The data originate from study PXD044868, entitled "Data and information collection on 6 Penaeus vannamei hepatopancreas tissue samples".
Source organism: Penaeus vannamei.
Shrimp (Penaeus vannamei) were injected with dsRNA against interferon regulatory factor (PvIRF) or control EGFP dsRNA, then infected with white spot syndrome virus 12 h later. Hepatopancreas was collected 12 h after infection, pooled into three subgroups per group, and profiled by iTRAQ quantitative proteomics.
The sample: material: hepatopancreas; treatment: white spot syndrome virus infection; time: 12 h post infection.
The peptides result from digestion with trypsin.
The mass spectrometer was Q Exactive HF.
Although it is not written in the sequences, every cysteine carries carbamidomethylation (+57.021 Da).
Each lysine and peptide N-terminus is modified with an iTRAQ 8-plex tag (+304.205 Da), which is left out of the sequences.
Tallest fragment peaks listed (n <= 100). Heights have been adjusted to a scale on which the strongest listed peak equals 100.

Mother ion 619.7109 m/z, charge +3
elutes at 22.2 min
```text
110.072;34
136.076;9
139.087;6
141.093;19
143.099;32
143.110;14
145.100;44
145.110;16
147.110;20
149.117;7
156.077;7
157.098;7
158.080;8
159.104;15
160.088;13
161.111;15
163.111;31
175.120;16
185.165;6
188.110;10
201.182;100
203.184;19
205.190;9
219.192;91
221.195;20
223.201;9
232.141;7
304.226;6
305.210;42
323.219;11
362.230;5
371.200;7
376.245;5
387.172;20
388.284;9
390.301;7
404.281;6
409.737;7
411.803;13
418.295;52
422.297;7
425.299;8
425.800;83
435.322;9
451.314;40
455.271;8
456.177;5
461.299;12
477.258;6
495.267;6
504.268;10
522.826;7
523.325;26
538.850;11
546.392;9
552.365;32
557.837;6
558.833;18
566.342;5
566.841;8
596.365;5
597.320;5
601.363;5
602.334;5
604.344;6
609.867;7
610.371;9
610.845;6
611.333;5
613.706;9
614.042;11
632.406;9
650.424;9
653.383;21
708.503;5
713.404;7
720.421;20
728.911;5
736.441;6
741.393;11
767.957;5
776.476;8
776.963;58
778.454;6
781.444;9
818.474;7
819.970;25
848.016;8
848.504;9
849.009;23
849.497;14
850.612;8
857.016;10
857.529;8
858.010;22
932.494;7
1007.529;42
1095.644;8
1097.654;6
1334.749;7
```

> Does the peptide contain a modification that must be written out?
No, nothing to report.

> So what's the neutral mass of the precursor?
Subtract 1.00728 from the m/z and multiply the result by 3: 1856.111 Da.

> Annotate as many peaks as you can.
{"y1 +K": 451.31, "y2 +T": 552.37, "y4 +ND": 781.44, "y6 +PE": 1007.53, "y6 2+": 504.27, "y7 2+ +K": 720.42, "b1 +L": 418.30, "b2 2+ +K": 425.80, "b4 2+ +PE": 538.85, "b6 2+ +ND": 653.38, "y6-H2O 2+": 495.27, "a1": 390.30, "parent-H2O 3+": 613.71, "parent-NH3 3+": 614.04, "cleaved tag": 305.21}

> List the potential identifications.
LKPENDTK (95%)

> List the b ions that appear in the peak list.
b1, b2, b4 and b6.

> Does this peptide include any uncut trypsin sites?
There are none.

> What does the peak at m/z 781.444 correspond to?
What appears at m/z 781.444 is y4, namely the last 4 residues (NDTK), charge 1+.

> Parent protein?
NADPH--cytochrome P450 reductase (C7M84_005903, A0A3R7MG60), residues 507 to 514.